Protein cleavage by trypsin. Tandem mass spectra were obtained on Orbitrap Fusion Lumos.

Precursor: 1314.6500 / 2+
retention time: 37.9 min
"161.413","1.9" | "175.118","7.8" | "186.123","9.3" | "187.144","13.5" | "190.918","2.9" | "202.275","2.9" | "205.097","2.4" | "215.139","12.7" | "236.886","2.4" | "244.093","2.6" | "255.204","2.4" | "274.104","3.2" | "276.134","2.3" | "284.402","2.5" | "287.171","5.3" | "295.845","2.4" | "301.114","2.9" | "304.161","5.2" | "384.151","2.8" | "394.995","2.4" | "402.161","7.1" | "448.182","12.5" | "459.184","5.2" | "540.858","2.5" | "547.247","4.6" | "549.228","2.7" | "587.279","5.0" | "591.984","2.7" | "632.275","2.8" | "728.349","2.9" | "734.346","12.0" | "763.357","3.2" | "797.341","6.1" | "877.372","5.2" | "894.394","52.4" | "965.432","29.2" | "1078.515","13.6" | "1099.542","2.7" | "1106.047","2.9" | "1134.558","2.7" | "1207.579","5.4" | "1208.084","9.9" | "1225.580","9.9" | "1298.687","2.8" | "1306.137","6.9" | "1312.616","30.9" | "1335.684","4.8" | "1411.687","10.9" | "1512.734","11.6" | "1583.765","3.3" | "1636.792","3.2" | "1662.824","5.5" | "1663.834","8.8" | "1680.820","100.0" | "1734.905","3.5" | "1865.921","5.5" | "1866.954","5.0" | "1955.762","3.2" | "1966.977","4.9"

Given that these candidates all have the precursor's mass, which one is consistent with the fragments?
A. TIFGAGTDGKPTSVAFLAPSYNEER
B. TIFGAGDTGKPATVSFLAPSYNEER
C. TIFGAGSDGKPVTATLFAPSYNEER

It's B: TIFGAGDTGKPATVSFLAPSYNEER. Ion matches (b and y): 15 for A, 19 for B and 10 for C.

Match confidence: secure, 99%
Peak assignments: y15 1680.820 | y7 894.394 | y11 1312.616 | y8 965.432 | y9 1078.515 | a2 187.144 | b2 215.139 | y13 1512.734 | y12 1411.687 | y10 1225.580 | y23++ isotope 1208.084 | internal-GK 186.123 | y1 175.118 | precursor-NH3++ 1306.137 | y6 797.341 | y17 1865.921 | y23++ 1207.579 | internal-TGK 287.171 | y7-NH3 877.372 | y2 304.161 | y18 1966.977 | y4 547.247 | b18 1734.905 | y14 1583.765 | internal-GDT 274.104 | b8 763.357 | internal-GAGD 301.114 | b12-NH3 1099.542 | internal-NE 244.093 | internal-FG 205.097 | internal-FGA 276.134